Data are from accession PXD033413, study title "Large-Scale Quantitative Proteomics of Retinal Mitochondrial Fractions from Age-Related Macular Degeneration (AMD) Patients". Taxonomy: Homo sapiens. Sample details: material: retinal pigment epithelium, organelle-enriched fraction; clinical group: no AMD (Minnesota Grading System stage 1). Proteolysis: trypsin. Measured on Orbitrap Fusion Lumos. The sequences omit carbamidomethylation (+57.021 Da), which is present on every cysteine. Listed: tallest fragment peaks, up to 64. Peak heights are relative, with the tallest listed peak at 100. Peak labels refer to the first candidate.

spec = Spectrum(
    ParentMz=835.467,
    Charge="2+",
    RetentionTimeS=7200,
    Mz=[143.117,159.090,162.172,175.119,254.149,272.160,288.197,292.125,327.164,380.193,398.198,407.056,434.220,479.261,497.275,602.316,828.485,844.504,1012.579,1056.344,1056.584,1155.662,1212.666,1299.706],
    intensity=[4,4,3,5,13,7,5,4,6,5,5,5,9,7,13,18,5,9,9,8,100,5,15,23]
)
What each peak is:
175.119 y1
434.220 y3
844.504 y7
1056.584 y9
1155.662 y10
1212.666 y11
1299.706 y12
272.160 b3
254.149 b3-18
497.275 b6-18
143.117 a2
First choice: AVTVSGVPDAIILCVR
Posterior probability: 99%
Modifications: only the fixed ones
Chemical formula: C73H128N20O22S
Monoisotopic mass: 1668.9233 Da
Explained intensity: 70%
Cleavages seen: 8 of 15
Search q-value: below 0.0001
Source protein: Poly(rC)-binding protein 4 (PCBP4, P57723)
Neutral mass: 1668.919 Da